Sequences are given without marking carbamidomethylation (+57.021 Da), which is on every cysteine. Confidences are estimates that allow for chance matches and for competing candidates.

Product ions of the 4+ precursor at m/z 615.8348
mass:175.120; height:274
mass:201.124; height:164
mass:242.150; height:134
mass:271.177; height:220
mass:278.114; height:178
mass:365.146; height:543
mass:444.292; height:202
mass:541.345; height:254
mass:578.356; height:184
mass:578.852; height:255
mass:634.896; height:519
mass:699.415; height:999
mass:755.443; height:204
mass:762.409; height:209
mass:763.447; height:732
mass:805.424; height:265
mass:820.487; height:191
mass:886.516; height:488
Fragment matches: {"175.120": "y1", "201.124": "internal SL", "242.150": "internal LQ", "271.177": "y5++", "278.114": "b2", "365.146": "b3", "444.292": "y4", "541.345": "y5", "578.356": "y10++", "634.896": "y11++", "699.415": "y12++", "763.447": "y13++", "886.516": "y8"}
First choice: YNSWPSSLQELLRPTFPGVIR (prob. 99%)
Modifications: none | Formula: C114H174N30O31 | Calculated mass: 2459.2961 Da | Precursor error: +5.7 ppm | Matched intensity: 81% | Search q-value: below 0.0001 | Taxon: Mus musculus | Stretches of unproven order: Y1-N2, W4-L8, L12-R13, P14-F16, G18-I20

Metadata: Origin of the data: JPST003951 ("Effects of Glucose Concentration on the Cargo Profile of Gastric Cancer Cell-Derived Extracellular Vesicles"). Species of origin: Mus musculus. Conditions of this sample: strain: GAN-KP gastric cancer cells; material: extracellular vesicles from conditioned medium. Cleaved with trypsin. The mass spectrometer used for acquisition was Q Exactive.